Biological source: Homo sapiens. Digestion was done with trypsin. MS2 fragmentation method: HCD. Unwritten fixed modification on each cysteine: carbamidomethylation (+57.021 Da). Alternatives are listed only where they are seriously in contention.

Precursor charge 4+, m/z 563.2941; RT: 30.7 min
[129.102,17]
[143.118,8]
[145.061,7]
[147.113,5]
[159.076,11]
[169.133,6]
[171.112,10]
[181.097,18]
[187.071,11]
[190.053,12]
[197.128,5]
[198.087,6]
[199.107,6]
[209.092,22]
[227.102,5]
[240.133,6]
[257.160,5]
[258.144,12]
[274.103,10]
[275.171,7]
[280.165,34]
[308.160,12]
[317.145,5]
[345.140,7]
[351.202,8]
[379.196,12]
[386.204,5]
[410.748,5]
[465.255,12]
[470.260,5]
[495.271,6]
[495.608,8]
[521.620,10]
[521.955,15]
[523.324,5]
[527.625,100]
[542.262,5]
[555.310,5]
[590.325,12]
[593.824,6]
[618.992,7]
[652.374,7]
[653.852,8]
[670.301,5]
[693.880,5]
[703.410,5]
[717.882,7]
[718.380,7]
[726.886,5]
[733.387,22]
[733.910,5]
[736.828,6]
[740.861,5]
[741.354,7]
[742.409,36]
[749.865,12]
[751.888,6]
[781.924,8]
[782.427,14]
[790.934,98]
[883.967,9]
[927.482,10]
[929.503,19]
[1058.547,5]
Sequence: EPVASGEPPTVKEPVSNKEQK (confident, 99%)
Modifications: none; Molecular formula: C97H160N26O35; Calculated mass: 2249.1539 Da; Share of listed intensity explained: 71%; From protein: Beta-taxilin (TXLNB, Q8N3L3); Residues: 112-132; Protein's organism: Homo sapiens; Measured neutral mass: 2249.147 Da; Residues the ladder does not order: E1-P2, V3-A4, G6-E7, T10-V11, P14-V15, S16-E19
Labelled peaks:
- y1, 147.11
- y2, 275.17
- y6, 733.39
- y8, 929.50
- y8²⁺, 465.26
- y9, 1058.55
- y10²⁺, 593.82
- y12²⁺, 693.88
- y13²⁺, 742.41
- y13³⁺, 495.27
- y14²⁺, 790.93
- y14³⁺, 527.63
- y16²⁺, 883.97
- y17²⁺, 927.48
- b2, 227.10
- b7, 670.30
- y1-H2O, 129.10
- y2-H2O, 257.16
- y2-NH3, 258.14
- y3-H2O, 386.20
- y14-H2O²⁺, 781.92
- y14-NH3²⁺, 782.43
- b2-H2O, 209.09
- b3-H2O, 308.16
- b4-H2O, 379.20
- a2, 199.11
- internal VA-CO, 143.12
- internal SG, 145.06
- internal AS, 159.08
- internal PV-CO, 169.13
- internal VA, 171.11
- internal GE, 187.07
- internal PV, 197.13
- internal SGE, 274.10
- internal ASGE, 345.14
- internal PPTVK, 523.32
- internal PTVKE, 555.31
- y13³⁺ M+1, 495.61